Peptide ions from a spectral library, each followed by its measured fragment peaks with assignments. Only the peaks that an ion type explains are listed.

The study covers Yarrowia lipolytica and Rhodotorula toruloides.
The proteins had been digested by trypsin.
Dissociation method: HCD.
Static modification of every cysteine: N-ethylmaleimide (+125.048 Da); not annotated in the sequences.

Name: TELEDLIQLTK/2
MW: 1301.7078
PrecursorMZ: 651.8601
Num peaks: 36
130.09 19 y1-NH3
147.11 55 y1
187.14 31 LT-CO internal
203.10 478 a2
215.14 74 LT internal
229.12 21 DL internal
231.10 777 b2
243.13 92 EL internal
245.08 34 ED internal
248.16 90 y2
326.17 22 b3-H2O
344.18 141 b3
358.16 69 LED internal
361.24 95 y3
470.26 17 DLIQ internal
471.24 27 LEDL internal
472.28 41 y4-NH3
473.22 44 b4
489.30 161 y4
536.82 94 y9(2+)
570.24 40 b5-H2O
588.25 41 b5
602.39 161 y5
642.85 67 p-H2O(2+)
673.34 23 a6
683.32 43 b6-H2O
701.34 34 b6
715.47 141 y6
814.41 23 b7
830.50 479 y7
941.53 45 y8-H2O
959.54 615 y8
1054.61 24 y9-H2O
1072.62 999 y9
1183.65 22 y10-H2O
1201.66 32 y10
Estimated probability: 0.99

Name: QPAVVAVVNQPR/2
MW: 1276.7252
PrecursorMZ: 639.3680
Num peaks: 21
143.12 60 AV-CO internal
171.11 20 AV internal
175.12 20 y1
208.11 61 b2-H2O
209.09 17 b2-NH3
270.18 12 AVV internal
272.17 27 y2
279.14 14 b3-H2O
378.22 24 b4-H2O
379.20 138 b4-NH3
400.23 16 y3
478.26 82 b5-NH3
514.27 36 y4
549.30 48 b6-NH3
613.34 120 y5
630.36 999 p-H2O(2+)
712.41 129 y6
783.45 384 y7
882.51 310 y8
981.58 35 y9
1052.62 134 y10
Estimated probability: 0.99

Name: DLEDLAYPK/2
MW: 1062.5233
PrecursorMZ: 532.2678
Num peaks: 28
129.10 27 y1-H2O
130.09 16 y1-NH3
136.08 50 Y immonium
147.11 39 y1
201.12 999 a2
215.14 16 LE-CO internal
226.15 32 y2-H2O
229.12 251 b2
243.13 14 LE internal
244.17 352 y2
245.08 18 ED internal
300.16 33 DLA internal
340.15 27 b3-H2O
358.16 54 b3
407.23 144 y3
429.20 45 EDLA internal
455.18 13 b4-H2O
463.22 11 DLAY internal
473.19 48 b4
474.76 21 y8(2+)
478.27 102 y4
523.27 14 p-H2O(2+)
586.27 16 b5
591.35 96 y5
657.31 21 b6
706.38 351 y6
817.41 73 y7-H2O
835.42 780 y7
Estimated probability: 0.99

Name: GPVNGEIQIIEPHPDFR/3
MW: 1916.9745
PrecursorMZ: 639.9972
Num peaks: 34
110.07 64 H immonium
120.08 146 F immonium
127.09 360 a2
155.08 484 b2
226.15 109 a3
235.12 109 PH internal
242.15 183 IQ internal
254.15 117 b3
301.11 64 NGE internal
322.19 538 y2
368.19 91 b4
384.69 234 y6(2+)
440.21 58 y7-H2O(2+)
534.27 357 y4
537.23 118 b6-NH3
562.30 121 y9(2+)
617.82 59 y10-NH3(2+)
620.99 137 y16(3+)
626.33 128 y10(2+)
634.33 230 p-NH3(3+)
671.32 96 y5
682.87 237 y11(2+)
768.38 999 y6
775.90 282 y13(2+)
795.40 115 b8
832.92 636 y14(2+)
873.95 82 y15-NH3(2+)
879.42 117 y7-H2O
882.46 188 y15(2+)
897.42 530 y7
908.48 149 b9
1010.51 511 y8
1123.59 297 y9
1251.66 125 y10
Estimated probability: 0.99